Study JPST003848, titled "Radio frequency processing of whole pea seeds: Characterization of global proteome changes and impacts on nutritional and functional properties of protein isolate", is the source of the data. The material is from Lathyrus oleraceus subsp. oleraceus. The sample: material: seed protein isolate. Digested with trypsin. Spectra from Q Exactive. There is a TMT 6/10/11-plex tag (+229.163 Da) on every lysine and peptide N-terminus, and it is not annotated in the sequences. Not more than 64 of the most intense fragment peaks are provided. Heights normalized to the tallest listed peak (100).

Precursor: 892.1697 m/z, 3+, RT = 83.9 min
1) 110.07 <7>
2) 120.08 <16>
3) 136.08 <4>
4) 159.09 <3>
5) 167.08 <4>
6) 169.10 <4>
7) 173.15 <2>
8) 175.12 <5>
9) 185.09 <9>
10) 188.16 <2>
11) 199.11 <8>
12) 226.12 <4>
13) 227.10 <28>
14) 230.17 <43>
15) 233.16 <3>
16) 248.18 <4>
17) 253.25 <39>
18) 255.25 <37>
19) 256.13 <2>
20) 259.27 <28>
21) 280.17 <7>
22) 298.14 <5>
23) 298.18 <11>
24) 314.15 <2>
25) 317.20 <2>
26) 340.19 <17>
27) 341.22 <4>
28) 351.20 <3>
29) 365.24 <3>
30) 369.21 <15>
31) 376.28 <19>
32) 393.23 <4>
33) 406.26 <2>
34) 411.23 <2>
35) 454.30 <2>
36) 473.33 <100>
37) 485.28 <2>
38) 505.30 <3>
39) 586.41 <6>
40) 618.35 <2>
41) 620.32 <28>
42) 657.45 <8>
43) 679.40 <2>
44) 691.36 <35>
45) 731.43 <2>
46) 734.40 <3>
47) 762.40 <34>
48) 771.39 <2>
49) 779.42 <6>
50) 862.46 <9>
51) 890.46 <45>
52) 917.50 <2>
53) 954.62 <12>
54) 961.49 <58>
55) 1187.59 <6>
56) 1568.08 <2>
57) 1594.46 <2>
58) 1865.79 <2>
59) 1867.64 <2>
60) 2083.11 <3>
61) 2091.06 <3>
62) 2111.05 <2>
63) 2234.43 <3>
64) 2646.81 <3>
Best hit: GFADAAQAPELFTTAPSLAIPK [very strong, 99%]
Mass error: +3.3 ppm
Matched intensity: 73%
Bonds covered: 12 of 21
Species: Pisum sativum
Residues the ladder does not order: G1-A3, P9-E10, L11-A15, P16-L18
Peak labels:
120.08 F immonium
167.08 internal-PS-H2O
169.10 internal-AP
185.09 internal-PS
199.11 internal-PE-CO
227.10 internal-PE
230.17 whole tag
256.13 internal-APS
280.17 internal-PSL-H2O
298.14 internal-APE
298.18 internal-PSL
340.19 internal-PEL
369.21 internal-APSL
376.28 y_1
406.26 a_2
411.23 internal-APEL
473.33 y_2
505.30 b_3
586.41 y_3
620.32 b_4
657.45 y_4
679.40 y_11-NH3 2+
691.36 b_5
734.40 a_6
762.40 b_6
862.46 a_7
890.46 b_7
954.62 y_7
961.49 b_8
1187.59 b_10